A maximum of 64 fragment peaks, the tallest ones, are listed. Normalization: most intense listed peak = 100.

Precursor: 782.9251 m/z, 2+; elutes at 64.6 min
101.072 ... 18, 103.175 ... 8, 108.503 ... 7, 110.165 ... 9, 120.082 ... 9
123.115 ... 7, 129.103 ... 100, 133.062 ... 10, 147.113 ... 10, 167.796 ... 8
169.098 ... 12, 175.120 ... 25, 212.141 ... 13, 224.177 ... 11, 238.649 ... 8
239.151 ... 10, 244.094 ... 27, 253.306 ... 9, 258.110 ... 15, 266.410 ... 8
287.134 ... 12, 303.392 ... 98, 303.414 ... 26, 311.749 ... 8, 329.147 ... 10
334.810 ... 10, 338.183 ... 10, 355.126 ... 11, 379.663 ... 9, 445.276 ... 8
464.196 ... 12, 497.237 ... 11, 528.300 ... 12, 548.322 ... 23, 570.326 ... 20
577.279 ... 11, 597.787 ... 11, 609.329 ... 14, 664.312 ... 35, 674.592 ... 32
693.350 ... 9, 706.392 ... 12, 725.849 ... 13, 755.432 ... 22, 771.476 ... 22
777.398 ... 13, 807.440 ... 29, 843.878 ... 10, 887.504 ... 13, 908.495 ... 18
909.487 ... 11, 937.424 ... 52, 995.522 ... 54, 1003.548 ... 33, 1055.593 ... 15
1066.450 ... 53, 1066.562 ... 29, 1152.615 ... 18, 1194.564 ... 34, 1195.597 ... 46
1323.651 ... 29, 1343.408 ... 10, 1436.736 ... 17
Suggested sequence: KLQEASTTSAPIYR
ID confidence: 0.99
Other contenders: none close
Mods: none | Elemental formula: C68H113N19O23 | Theoretical neutral mass: 1563.8257 Da | Intensity explained: 28% | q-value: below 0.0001 | Source protein: Uncharacterized protein (Dmel\CG15386, Q9VQ88) | Species: Drosophila melanogaster | Neutral mass: 1563.836 Da | Residues the ladder does not order: S9-A10, P11-I12
Ions assigned:
995.52,y9
1195.60,y11
807.44,y7
1066.56,y10
1323.65,y12
175.12,y1
548.32,y4
570.33,b5
908.50,y8
101.07,Q immonium
1436.74,y13
706.39,y6
224.18,b2-H2O
338.18,y2
329.15,int. QEA
Apparently also in the isolation window: DQQKEC(cam)LSIC(cam)ER, charge 2, m/z 783.36; its peaks: b2 244.09, y3 464.20, y4 577.28, y5 664.31, y6 777.40, y7 937.42, y9 1194.56

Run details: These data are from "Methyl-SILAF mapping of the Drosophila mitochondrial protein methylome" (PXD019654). The material is from Drosophila melanogaster. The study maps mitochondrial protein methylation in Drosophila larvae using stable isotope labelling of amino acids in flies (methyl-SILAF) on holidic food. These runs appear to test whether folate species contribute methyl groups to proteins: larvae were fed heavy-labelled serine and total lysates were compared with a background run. The peptides result from digestion with trypsin. Fragmentation = HCD.